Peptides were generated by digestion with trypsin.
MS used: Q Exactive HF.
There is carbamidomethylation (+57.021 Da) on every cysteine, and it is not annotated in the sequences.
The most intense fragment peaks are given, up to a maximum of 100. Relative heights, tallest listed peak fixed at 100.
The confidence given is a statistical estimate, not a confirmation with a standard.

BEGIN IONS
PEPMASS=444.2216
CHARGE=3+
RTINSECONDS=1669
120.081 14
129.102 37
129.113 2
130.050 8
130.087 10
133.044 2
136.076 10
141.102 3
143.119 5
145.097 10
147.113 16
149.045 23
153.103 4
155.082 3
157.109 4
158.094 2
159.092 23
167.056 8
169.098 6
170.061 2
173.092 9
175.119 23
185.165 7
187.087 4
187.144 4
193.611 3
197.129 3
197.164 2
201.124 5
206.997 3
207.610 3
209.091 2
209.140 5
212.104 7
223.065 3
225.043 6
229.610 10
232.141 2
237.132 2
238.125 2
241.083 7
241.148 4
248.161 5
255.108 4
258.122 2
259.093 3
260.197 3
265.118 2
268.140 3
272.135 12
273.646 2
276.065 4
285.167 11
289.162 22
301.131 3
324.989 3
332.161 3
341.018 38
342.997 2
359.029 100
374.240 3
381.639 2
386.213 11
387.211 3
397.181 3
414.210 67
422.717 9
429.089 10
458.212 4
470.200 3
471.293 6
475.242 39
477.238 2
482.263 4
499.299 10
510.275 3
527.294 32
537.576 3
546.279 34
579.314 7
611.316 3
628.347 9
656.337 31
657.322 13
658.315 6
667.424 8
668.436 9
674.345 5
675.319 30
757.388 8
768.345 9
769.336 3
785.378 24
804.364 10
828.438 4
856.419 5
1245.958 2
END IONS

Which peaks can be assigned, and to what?
mz,ion
175.119,y1
289.162,y2
475.242,y3
238.125,y3++
546.279,y4
273.646,y4++
675.319,y5
804.364,y6
285.167,b2
414.210,b3
207.610,b3++
527.294,b4
656.337,b5
785.378,b6
856.419,b7
157.109,y1-H2O
158.094,y1-NH3
272.135,y2-NH3
458.212,y3-NH3
229.610,y3-NH3++
268.140,b2-NH3
397.181,b3-NH3
129.113,a1
386.213,a3
499.299,a4
628.347,a5
757.388,a6
241.083,int. EE-H2O
258.122,int. AW
259.093,int. EE
301.131,int. WN
159.092,imm W

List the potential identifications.
* RQELEEAWNR, very strong